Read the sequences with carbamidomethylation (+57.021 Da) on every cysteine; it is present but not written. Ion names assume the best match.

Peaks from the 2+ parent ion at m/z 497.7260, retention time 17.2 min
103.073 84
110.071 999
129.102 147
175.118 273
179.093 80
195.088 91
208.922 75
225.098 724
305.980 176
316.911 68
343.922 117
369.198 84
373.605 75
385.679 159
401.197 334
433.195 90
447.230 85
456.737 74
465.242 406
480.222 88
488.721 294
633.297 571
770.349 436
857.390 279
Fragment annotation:
y1: 175.118
y4: 447.230
y6: 633.297
y7: 770.349
y7(2+): 385.679
y8: 857.390
b2: 225.098
p-18(2+): 488.721
internal-HG: 195.088
imm H: 110.071
Likeliest peptide: HSHGETGNR (almost certain)
Mods: none | Chemical formula: C38H59N17O15 | Monoisotopic mass: 993.4377 Da | Matched intensity: 67% | Bonds covered: 5 of 8 | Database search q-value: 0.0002 | Source protein: ATP-dependent RNA helicase DDX42 (DDX42, Q86XP3) | Protein positions: 819-827 | Taxon: Homo sapiens | Neutral mass: 993.437 Da

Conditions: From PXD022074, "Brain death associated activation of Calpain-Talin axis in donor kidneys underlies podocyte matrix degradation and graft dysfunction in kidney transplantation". In terms of species, the sample is from Homo sapiens. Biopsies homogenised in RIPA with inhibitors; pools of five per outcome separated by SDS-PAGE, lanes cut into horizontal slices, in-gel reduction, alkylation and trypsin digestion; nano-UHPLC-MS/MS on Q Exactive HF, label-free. The proteins were cleaved with trypsin. The measurements were made on Q Exactive HF.